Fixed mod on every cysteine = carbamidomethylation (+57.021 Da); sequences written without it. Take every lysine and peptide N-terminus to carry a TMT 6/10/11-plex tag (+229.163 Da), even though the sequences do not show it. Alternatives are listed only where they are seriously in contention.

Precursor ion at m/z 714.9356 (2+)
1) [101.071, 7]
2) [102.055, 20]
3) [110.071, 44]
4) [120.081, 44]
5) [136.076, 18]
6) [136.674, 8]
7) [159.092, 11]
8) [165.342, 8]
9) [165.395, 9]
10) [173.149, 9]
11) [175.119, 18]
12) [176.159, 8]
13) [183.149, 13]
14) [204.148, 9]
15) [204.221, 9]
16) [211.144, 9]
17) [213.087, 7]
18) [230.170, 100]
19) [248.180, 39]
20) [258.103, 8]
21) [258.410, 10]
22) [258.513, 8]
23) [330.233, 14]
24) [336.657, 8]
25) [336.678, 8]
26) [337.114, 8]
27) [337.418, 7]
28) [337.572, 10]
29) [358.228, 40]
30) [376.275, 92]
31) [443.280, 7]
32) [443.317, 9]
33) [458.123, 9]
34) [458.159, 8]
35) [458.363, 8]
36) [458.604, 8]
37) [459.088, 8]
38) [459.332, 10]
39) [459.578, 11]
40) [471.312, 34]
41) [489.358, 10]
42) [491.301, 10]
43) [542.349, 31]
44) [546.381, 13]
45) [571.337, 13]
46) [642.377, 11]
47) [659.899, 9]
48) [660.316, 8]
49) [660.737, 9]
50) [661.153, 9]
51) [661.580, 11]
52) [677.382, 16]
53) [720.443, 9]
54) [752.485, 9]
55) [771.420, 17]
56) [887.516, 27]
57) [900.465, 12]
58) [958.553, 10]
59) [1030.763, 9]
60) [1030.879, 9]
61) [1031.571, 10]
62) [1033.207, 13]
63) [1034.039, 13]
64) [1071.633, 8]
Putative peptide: QLAPIWDK
Chance of being right: 0.99
Modifications: only the fixed ones | Molecular formula: C62[13C]8H111N13[15N]2O16 | Calculated monoisotopic mass: 1427.8542 Da | Explained intensity: 41% | Observed mass: 1427.857 Da | Stretches of unproven order: P4-I5
Annotated peaks:
  101.071 Imm-Q
  159.092 Imm-W
  230.170 whole tag
  330.233 a(1)
  358.228 b(1)
  376.275 y(1)
  443.317 a(2)
  471.312 b(2)
  491.301 y(2)
  542.349 b(3)
  677.382 y(3)
  752.485 b(5)
  887.516 y(5)
  958.553 y(6)
  1071.633 y(7)

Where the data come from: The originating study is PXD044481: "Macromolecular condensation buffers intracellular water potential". Sample: Mus musculus. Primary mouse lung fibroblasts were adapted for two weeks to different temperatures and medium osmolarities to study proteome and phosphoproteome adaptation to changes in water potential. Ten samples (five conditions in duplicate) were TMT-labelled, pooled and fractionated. Recorded for this sample: material: primary lung fibroblasts; tmt channels: control, hypoosmotic, hyperosmotic, low temperature, high temperature (duplicates) mixed in one run. Protease for the digest: trypsin. Spectra were acquired by HCD fragmentation; the instrument was Q Exactive.